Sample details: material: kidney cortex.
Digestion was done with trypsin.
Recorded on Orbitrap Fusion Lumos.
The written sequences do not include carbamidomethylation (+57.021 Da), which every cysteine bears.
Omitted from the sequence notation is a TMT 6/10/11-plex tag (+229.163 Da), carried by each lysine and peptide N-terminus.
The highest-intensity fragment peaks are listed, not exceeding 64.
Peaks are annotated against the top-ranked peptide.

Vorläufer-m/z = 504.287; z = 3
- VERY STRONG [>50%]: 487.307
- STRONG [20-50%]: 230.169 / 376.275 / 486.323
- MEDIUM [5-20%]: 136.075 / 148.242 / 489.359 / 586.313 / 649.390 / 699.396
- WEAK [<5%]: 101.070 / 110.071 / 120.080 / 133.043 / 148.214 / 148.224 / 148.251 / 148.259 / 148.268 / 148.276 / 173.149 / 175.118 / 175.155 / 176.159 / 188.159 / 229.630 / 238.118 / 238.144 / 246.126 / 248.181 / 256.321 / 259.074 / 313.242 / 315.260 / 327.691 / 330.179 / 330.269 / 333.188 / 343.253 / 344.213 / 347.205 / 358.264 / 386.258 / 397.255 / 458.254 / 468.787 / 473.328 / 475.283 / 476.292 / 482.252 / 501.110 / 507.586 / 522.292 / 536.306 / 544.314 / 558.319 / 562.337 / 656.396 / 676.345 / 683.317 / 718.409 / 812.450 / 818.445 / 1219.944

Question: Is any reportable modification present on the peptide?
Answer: No, nothing to report.

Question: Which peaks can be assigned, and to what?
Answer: Imm-Q 101.070; Imm-C(cam) 133.043; Imm-Y 136.075; whole tag 230.169; b2 344.213; y1-H2O 358.264; y1 376.275; b3 458.254; y2 489.359; a4 558.319; b4 586.313; y3 649.390; b5 699.396; y4 812.450

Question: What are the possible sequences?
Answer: GGNQLYCIK
Conf.: very high

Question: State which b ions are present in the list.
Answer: b2, b3, b4 and b5.

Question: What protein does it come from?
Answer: Complement component C6 (C6, A0ABI7YTL9), residues 889 to 897.

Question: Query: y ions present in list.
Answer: y1, y2, y3 and y4.